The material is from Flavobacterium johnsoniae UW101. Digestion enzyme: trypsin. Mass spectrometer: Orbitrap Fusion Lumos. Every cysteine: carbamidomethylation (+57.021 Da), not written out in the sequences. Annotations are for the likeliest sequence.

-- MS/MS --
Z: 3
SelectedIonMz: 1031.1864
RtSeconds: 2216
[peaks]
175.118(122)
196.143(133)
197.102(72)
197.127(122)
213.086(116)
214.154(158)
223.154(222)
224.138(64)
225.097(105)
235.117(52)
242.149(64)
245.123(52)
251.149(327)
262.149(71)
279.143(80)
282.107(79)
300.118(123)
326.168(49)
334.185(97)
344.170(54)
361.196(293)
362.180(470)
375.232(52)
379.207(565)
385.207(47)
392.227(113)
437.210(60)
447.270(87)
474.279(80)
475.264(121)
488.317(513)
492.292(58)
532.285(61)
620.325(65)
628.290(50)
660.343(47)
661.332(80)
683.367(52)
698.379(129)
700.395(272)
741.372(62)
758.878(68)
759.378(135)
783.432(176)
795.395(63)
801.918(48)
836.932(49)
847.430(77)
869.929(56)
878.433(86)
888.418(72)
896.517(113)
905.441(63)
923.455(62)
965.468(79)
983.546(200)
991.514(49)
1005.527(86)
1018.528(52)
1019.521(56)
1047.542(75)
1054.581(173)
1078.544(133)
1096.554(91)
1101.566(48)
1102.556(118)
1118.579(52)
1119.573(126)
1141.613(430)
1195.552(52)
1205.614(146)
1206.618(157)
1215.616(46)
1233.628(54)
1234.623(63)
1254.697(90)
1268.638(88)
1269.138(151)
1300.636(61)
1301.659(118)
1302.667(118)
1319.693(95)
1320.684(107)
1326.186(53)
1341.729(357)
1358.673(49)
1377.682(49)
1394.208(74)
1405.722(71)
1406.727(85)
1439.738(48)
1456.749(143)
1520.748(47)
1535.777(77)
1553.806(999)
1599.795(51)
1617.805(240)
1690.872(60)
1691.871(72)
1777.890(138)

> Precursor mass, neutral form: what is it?
3090.537 Da [(m/z − 1.00728) × 3].

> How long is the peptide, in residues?
The peptide is 29 residues long.

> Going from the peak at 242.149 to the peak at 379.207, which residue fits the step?
The match is histidine (H): gap 137.058, residue mass 137.059.

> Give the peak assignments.
- b15-H2O, 1553.81
- b3, 379.21
- y4, 488.32
- b3-NH3, 362.18
- y11-CH4SO, 1141.61
- y13-CH4SO, 1341.73
- int. IH, 251.15
- b3-H2O, 361.20
- y6, 700.40
- y15, 1617.81
- int. IH-CO, 223.15
- y9-CH4SO, 983.55
- y7-CH4SO, 783.43
- y10-CH4SO, 1054.58
- a2, 214.15
- y11 isotope, 1206.62
- y25-CH4SO++ isotope, 1269.14
- y11, 1205.61
- b14-H2O, 1456.75
- y17-CH4SO, 1777.89
- b11-H2O, 1119.57
- int. PDS, 300.12
- y1, 175.12
- b4-NH3, 475.26
- y12-NH3 isotope, 1302.67
- y12-NH3, 1301.66
- int. PD, 213.09
- y8-CH4SO, 896.52
- int. SH, 225.10
- b13-H2O, 1319.69
- y12-CH4SO, 1254.70
- y25-CH4SO++, 1268.64
- b17-H2O++, 878.43
- y13 isotope, 1406.73
- b4-H2O, 474.28
- b6-NH3, 661.33
- int. PDS-H2O, 282.11
- y7, 847.43
- y9, 1047.54
- int. SH-CO, 197.10
- y16-CH4SO isotope, 1691.87
- y13, 1405.72
- y2, 262.15
- b2-H2O, 224.14
- b2, 242.15
- b9-H2O, 905.44
- b9, 923.46
- b5-NH3, 532.29
- y25++, 1300.64
- y16-CH4SO, 1690.87
- int. HLGE, 437.21
- b4, 492.29
- int. HP, 235.12
- y3, 375.23
- y10, 1118.58
- y6-NH3, 683.37
- y2-NH3, 245.12
- b10-H2O, 1018.53
- y15-H2O, 1599.80
- int. PDI, 326.17
- y14, 1520.75
- b6-H2O, 660.34

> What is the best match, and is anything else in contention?
QIHLGESGTLTISHPDSISASIM[+15.9949]PDILSR
Confidence: confident, 99%
Alternatives: none

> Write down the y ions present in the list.
y1, y2, y3, y4, y6, y7, y9, y10, y11, y13, y14, y15 and y25.